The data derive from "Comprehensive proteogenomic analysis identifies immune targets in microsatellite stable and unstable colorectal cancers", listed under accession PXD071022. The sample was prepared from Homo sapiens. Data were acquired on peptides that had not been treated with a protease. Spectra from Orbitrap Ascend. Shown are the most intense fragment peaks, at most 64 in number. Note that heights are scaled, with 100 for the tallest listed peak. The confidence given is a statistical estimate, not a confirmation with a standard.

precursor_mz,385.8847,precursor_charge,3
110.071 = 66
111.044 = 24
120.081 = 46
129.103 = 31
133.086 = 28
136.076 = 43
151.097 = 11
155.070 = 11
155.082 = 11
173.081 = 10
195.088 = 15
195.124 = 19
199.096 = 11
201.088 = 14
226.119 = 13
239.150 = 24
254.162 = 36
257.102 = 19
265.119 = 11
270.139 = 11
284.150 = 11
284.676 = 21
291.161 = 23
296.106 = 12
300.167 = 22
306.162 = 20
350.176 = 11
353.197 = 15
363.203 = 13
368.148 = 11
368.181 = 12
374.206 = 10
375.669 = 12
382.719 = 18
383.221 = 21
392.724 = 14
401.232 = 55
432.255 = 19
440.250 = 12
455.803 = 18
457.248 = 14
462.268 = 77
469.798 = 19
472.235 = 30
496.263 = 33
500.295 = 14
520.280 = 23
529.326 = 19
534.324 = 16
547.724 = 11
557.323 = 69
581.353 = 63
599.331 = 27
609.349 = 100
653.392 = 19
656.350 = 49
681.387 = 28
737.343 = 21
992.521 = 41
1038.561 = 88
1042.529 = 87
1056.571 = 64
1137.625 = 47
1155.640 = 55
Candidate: RPFVGHTRSV
Confidence: 99%
Modifications: none | Molecular formula: C51H82N18O13 | Calculated monoisotopic mass: 1154.6309 Da | Mass error: +1.2 ppm | Explained intensity: 37% | Cleavages seen: 6 of 9 | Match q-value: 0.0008 | Organism: Homo sapiens
Peak labels:
- y4, 462.268
- y5, 599.331
- y5++, 300.167
- y6, 656.350
- b2, 254.162
- b3, 401.232
- b4, 500.295
- b5, 557.323
- b9, 1038.561
- y5-H2O++, 291.161
- b3-H2O, 383.221
- a5, 529.326
- prec, 1155.640
- imm. H, 110.071
- imm. F, 120.081